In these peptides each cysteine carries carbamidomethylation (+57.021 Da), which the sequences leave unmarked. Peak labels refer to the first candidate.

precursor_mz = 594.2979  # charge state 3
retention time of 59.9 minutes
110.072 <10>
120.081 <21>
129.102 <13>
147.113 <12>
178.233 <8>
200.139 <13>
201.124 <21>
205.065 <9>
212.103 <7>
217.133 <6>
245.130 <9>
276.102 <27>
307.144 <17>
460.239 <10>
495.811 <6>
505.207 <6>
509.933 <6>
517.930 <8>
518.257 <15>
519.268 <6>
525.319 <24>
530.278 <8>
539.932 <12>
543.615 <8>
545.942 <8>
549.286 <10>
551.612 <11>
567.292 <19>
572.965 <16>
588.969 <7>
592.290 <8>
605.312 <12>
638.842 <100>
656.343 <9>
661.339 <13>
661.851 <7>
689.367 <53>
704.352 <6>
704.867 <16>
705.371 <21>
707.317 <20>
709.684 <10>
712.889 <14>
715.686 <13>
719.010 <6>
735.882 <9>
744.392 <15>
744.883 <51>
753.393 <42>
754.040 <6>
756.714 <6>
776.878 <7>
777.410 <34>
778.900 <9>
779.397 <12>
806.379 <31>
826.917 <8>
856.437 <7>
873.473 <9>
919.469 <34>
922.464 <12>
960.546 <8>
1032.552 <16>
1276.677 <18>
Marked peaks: y1 +K 147.11, y2 +C 307.14, y4 +RE 592.29, y5 +D 707.32, y6 +V 806.38, y7 +I 919.47, y7^2+ 460.24, y8 +L 1032.55, y10 +PF 1276.68, y10^2+ 638.84, y11^2+ +T 689.37, y12^2+ +Q 753.39, y13^2+ +M(ox) 826.92, y13^3+ 551.61, b3 +AGM(ox) 276.10, b5 +QT 505.21, y1-18 129.10, y12-18^2+ 744.39, y12-17^2+ 744.88, b3-64 212.10, prec-64^3+ 572.97, internal-GM(ox) 205.07, internal-PF-28 217.13, internal-PF 245.13, imm. F 120.08
Likeliest peptide: AGM(ox)QTPFLIVDRECK
Assignment confidence: near certain
Mods: oxidation on M3
Precursor mass error: +4.0 ppm
Share of listed intensity explained: 56%
Cleavages seen: 11 of 14
Precursor neutral mass: 1779.872 Da

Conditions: For digestion, trypsin was used. Instrument and fragmentation method: Orbitrap Fusion Lumos, HCD.